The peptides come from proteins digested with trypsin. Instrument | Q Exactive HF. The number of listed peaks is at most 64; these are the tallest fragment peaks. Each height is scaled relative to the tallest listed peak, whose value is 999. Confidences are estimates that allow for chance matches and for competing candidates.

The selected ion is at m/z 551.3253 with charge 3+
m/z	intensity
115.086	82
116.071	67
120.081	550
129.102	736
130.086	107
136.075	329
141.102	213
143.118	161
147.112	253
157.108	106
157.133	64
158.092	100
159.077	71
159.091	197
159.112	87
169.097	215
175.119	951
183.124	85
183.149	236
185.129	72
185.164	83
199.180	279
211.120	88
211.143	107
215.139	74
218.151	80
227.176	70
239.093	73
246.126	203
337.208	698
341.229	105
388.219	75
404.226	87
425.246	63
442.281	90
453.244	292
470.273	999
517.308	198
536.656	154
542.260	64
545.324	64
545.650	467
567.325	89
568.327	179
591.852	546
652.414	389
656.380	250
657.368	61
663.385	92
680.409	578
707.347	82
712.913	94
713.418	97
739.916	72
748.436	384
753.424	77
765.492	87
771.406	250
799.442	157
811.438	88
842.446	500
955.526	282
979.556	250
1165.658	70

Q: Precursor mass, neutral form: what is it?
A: 1650.954 Da. Working: subtract the proton mass 1.00728 from the m/z, then multiply by 3.

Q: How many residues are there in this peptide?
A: Number of residues: 14.

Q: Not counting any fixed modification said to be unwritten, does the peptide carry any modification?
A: Nope.

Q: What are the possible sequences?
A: RALEPLLADRLTQR, secure

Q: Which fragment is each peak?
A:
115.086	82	n/a
116.071	67	n/a
120.081	550	n/a
129.102	736	n/a
130.086	107	n/a
136.075	329	n/a
141.102	213	n/a
143.118	161	n/a
147.112	253	n/a
157.108	106	y1-H2O
157.133	64	internal AL-CO
158.092	100	y1-NH3
159.077	71	n/a
159.091	197	n/a
159.112	87	n/a
169.097	215	n/a
175.119	951	y1
183.124	85	n/a
183.149	236	internal PL-CO
185.129	72	internal AL
185.164	83	n/a
199.180	279	internal LL-CO
211.120	88	b2-NH3
211.143	107	internal PL
215.139	74	internal LT
218.151	80	n/a
227.176	70	internal LL
239.093	73	n/a
246.126	203	n/a
337.208	698	y5^2
341.229	105	b3
388.219	75	n/a
404.226	87	y3
425.246	63	n/a
442.281	90	n/a
453.244	292	b4-NH3
470.273	999	b4
517.308	198	y4
536.656	154	n/a
542.260	64	n/a
545.324	64	prec-H2O^3
545.650	467	prec-NH3^3
567.325	89	b5
568.327	179	b10^2
591.852	546	y10^2
652.414	389	a6
656.380	250	n/a
657.368	61	n/a
663.385	92	b6-NH3
680.409	578	b6
707.347	82	n/a
712.913	94	y12^2
713.418	97	y12^2+i
739.916	72	y13-NH3^2
748.436	384	y13^2
753.424	77	n/a
765.492	87	n/a
771.406	250	y6-NH3
799.442	157	n/a
811.438	88	n/a
842.446	500	y7-NH3
955.526	282	y8-NH3
979.556	250	b9
1165.658	70	y10-NH3

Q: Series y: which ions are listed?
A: y1, y3, y4, y5, y10, y12 and y13.

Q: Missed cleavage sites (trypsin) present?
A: The chain stayed uncut after R1 and R10, which makes 2.

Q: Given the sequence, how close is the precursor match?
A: Computed m/z 551.3249, giving +0.7 ppm error.